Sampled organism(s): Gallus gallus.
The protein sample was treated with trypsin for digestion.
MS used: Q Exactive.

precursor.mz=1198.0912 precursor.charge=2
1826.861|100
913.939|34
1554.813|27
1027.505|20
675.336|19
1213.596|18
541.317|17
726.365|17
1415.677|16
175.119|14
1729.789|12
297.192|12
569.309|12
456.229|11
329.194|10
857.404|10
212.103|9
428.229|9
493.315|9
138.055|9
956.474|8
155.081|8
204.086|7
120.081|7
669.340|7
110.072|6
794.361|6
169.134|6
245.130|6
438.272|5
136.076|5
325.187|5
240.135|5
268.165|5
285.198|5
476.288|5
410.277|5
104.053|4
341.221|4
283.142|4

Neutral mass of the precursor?
Using (m/z − 1.00728) × 2, the mass is 2394.168 Da.

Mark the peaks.
1826.861 = y18 | 913.939 = y18++ | 1027.505 = y10 | 1213.596 = y12 | 541.317 = a6 | 726.365 = y7 | 1415.677 = y14 | 175.119 = y1 | 1729.789 = y17 | 569.309 = b6 | 456.229 = b5 | 329.194 = y3 | 857.404 = y8 | 212.103 = internal-GPG | 428.229 = a5 | 956.474 = y9 | 155.081 = internal-GP | 669.340 = y6 | 245.130 = b2 | 325.187 = internal-GPGL | 268.165 = internal-PGL | 104.053 = immonium M

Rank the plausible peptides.
LMGPGLPGQEAMSVAVMGGPWPGR (0.99)

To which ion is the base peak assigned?
m/z 1826.861, ion y18, the last 18 residues (PGQEAMSVAVMGGPWPGR), charge 1+.

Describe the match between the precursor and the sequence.
Error +1.3 ppm vs. calculated m/z 1198.0896.

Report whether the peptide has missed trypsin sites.
No missed sites.

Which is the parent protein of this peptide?
Marginal zone B and B1 cell specific protein (MZB1, A0A8V0XSZ9), residues 113 to 136.